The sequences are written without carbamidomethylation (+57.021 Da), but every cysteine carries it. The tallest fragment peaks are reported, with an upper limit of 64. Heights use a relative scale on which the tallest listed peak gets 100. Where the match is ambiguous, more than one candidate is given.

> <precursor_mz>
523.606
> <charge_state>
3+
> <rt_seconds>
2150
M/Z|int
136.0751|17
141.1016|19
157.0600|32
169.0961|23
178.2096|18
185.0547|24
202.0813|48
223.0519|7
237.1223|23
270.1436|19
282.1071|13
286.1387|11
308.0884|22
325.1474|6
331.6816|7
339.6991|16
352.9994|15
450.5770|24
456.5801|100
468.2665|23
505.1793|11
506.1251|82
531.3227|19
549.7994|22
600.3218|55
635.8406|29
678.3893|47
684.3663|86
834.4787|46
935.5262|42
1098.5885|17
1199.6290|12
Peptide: SNPATYTGVFDKIR (confidence 99%)
Mods: none
Calculated monoisotopic mass: 1567.7995 Da
Intensity explained: 72%
Protein: UvrABC system protein A (uvrA, A0QYW4)
Protein positions: 709-722
Protein's organism: Mycolicibacterium smegmatis
Neutral mass: 1567.796 Da
Fragment ions:
- 456.5801: y12³⁺
- 684.3663: y12²⁺
- 600.3218: y10²⁺
- 202.0813: b2
- 678.3893: y5
- 834.4787: y7
- 935.5262: y8
- 635.8406: y11²⁺
- 185.0547: b2-NH3
- 468.2665: y8²⁺
- 169.0961: internal-PA
- 549.7994: y9²⁺
- 141.1016: internal-PA-CO
- 270.1436: internal-PAT
- 531.3227: y4
- 136.0751: Y immonium
- 1098.5885: y9
- 339.6991: y5²⁺
- 282.1071: b3-NH3
- 1199.6290: y10

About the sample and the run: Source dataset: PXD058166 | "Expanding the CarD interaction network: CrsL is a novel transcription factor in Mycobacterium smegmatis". The material is from Mycolicibacterium smegmatis. Recorded for this sample: material: cells; genotype: CarD-FLAG; treatment: anhydrotetracycline induction; dose: 1 ng/mL anhydrotetracycline; time: stationary phase (24 h); medium: Middlebrook 7H9 with 0.2% glycerol and 0.05% Tween 80; extract: anti-FLAG immunoprecipitation eluate. The protease here was trypsin. Note that the data were acquired on Orbitrap Fusion Lumos with HCD fragmentation.